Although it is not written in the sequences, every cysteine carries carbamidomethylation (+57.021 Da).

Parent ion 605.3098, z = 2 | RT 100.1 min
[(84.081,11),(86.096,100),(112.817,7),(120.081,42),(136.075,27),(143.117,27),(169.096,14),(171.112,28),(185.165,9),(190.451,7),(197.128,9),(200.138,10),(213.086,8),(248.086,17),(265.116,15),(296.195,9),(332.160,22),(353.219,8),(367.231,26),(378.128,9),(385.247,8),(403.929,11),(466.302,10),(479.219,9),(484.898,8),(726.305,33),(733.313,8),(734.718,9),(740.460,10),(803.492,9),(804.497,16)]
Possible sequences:
#1 AVITVPAYFND (prob. 75%)
#2 anything else (prob. 25%)
Assigned peaks:
248.086  y2
726.305  y6
171.112  b2
385.247  b4
378.128  y3-NH3
367.231  b4-H2O
466.302  b5-H2O
143.117  a2
169.096  internal PA
197.128  internal VP
332.160  internal PAY
86.096  Imm-L/I
120.081  Imm-F
136.075  Imm-Y

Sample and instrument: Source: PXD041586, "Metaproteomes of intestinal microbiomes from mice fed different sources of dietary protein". Experimental condition: strain: C57BL/6J; material: feces; treatment: 20% casein protein diet. The peptides come from proteins digested with trypsin. The spectra come from Q Exactive HF, and fragmentation was by HCD.